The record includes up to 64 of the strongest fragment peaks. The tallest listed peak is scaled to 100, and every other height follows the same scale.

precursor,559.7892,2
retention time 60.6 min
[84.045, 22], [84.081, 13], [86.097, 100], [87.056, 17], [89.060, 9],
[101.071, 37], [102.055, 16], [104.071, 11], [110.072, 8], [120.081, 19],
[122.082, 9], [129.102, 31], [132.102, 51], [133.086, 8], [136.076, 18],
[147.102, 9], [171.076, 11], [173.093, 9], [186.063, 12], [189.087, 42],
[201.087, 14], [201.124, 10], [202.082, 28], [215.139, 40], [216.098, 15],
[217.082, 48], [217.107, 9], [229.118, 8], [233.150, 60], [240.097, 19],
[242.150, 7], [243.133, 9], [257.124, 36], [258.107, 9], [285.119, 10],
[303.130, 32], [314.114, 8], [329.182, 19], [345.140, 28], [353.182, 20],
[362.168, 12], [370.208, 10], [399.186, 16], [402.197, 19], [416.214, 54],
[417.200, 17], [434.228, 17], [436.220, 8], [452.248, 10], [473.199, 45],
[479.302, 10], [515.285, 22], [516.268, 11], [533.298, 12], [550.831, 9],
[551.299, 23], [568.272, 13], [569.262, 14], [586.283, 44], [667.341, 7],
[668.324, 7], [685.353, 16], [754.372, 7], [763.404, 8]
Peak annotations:
- 132.102: y1 +L
- 233.150: y2 +T
- 434.228: y4 +SN
- 533.298: y5 +V
- 217.082: b2 +SE
- 345.140: b3 +Q
- 473.199: b4 +Q
- 586.283: b5 +I
- 685.353: b6 +V
- 215.139: y2-H2O
- 329.182: y3-H2O
- 416.214: y4-H2O
- 417.200: y4-NH3
- 515.285: y5-H2O
- 516.268: y5-NH3
- 568.272: b5-H2O
- 569.262: b5-NH3
- 667.341: b6-H2O
- 668.324: b6-NH3
- 754.372: b7-H2O
- 189.087: a2
- 202.082: int. SN
- 216.098: int. NT
- 240.097: int. EQ-H2O
- 242.150: int. QI
- 257.124: int. QQ
- 258.107: int. EQ
- 285.119: int. SNT-H2O
- 303.130: int. SNT
- 370.208: int. QQI
- 402.197: int. VSNT
- 84.045: Imm-E-H2O
- 86.097: Imm-L/I
- 87.056: Imm-N
- 101.071: Imm-Q
- 102.055: Imm-E
Assignment: SEQQIVSNTL
Match confidence: 99%
Modified residues: none
Molecular formula: C46H79N13O19
Calculated mass: 1117.5615 Da
Mass error: +2.1 ppm
Share of listed intensity explained: 74%
From protein: Eukaryotic translation initiation factor 4 gamma 1 (EIF4G1, Q04637)
Position in protein: 1469-1478
Taxon: Homo sapiens
Measured neutral mass: 1117.564 Da
Order not shown by the fragments: S1-E2, S7-N8

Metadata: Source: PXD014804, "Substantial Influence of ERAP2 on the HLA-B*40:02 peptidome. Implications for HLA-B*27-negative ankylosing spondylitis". The biological source of the sample is Homo sapiens. Digestion protocol: none (no protease). The measurements used Q Exactive as the mass spectrometer and HCD for fragmentation.